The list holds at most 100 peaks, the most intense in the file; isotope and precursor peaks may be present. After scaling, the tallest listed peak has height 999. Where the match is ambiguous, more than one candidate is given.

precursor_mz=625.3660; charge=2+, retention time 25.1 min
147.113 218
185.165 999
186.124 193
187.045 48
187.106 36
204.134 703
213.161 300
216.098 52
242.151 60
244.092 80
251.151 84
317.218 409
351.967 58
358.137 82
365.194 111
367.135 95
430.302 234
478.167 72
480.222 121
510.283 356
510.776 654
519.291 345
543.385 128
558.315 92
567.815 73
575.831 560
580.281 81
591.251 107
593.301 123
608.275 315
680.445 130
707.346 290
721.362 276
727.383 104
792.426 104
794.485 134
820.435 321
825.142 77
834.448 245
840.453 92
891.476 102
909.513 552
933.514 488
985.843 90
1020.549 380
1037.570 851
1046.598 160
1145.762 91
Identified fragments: 147.113: y1 +K, 204.134: y2 +G, 317.218: y3 +I, 430.302: y4 +I, 543.385: y5 +I, 680.445: y6 +H, 794.485: y7 +N, 909.513: y8 +D, 1037.570: y9 +Q, 519.291: y9^2, 575.831: y10^2 +I, 213.161: b2 +VI, 707.346: b6, 820.435: b7 +I, 933.514: b8 +I, 1046.598: b9 +I, 186.124: y2-H2O, 187.106: y2-NH3, 1020.549: y9-NH3, 510.283: y9-H2O^2, 510.776: y9-NH3^2, 185.165: a2, 216.098: internal-QD-CO, 242.151: internal-IQ, 244.092: internal-QD, 251.151: internal-HI, 358.137: internal-QDN, 365.194: internal-NHI, 367.135: internal-DNH, 480.222: internal-DNHI
Assignment: VIQDNHIIIGK (prob. 99%)
Modifications: none
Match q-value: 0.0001
Stretches of unproven order: none

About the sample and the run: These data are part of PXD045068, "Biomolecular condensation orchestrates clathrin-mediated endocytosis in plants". Organism of origin: Arabidopsis thaliana. PSB-D Arabidopsis cell suspension cultures expressing AtEH1-linker-TurboID; biotinylated proteins streptavidin-enriched and digested; LC-MS/MS on Q Exactive; Mascot search; enrichment scored against unrelated-bait TurboID datasets. The sample: strain: PSB-D; material: cell suspension culture. The proteins were cleaved with trypsin. Instrument = Q Exactive.